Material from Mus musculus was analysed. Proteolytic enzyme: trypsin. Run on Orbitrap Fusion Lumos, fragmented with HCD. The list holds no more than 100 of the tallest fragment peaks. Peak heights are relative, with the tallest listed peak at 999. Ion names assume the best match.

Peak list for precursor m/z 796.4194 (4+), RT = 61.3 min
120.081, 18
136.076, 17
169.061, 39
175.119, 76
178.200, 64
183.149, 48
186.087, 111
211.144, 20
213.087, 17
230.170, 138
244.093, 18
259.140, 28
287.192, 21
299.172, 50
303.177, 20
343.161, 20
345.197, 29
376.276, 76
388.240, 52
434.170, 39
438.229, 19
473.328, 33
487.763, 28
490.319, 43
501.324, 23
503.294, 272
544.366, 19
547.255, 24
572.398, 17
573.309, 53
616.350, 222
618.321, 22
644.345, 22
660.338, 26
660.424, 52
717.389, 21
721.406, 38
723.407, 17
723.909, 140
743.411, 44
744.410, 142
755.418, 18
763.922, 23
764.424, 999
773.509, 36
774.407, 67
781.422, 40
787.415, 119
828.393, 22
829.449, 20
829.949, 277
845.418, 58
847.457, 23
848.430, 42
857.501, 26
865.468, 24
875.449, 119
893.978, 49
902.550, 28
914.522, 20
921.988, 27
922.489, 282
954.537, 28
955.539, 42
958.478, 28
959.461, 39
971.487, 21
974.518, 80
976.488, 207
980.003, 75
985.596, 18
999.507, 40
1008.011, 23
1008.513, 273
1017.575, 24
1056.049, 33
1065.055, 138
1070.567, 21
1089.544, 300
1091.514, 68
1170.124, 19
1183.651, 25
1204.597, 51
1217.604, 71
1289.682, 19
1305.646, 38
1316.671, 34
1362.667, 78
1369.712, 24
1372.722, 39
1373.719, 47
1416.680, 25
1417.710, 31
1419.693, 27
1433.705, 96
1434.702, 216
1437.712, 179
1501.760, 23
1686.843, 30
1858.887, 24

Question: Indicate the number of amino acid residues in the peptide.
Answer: Number of residues: 29.

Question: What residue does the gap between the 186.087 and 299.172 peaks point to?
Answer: The peaks are 113.085 apart, matching leucine or isoleucine (L/I) with residue mass 113.084.

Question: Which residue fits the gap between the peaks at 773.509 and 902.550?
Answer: The gap amounts to 129.041; the matching residue is glutamate (E) at residue mass 129.043.

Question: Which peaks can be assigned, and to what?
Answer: 922.489 [y16 2+] | 829.949 [y13 2+] | 723.909 [y11 2+] | 230.170 [tag ion] | 186.087 [b2] | 376.276 [y1] | 845.418 [b8] | 660.424 [y4] | 299.172 [b3] | 893.978 [y15 2+] | 490.319 [y2] | 781.422 [y12 2+] | 999.507 [y18-NH3 2+] | 434.170 [internal-TM[Oxidation]AN] | 169.061 [b2-NH3] | 773.509 [y5] | 1056.049 [y19-NH3 2+] | 902.550 [y6] | 660.338 [b6] | 1017.575 [y7] | 865.468 [y14 2+] | 828.393 [b8-NH3]

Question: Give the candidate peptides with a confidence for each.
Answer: GQILTM[Oxidation]ANPIIGNGGAPDTTARDELGLNK[TMT6plex]
Confidence: 99%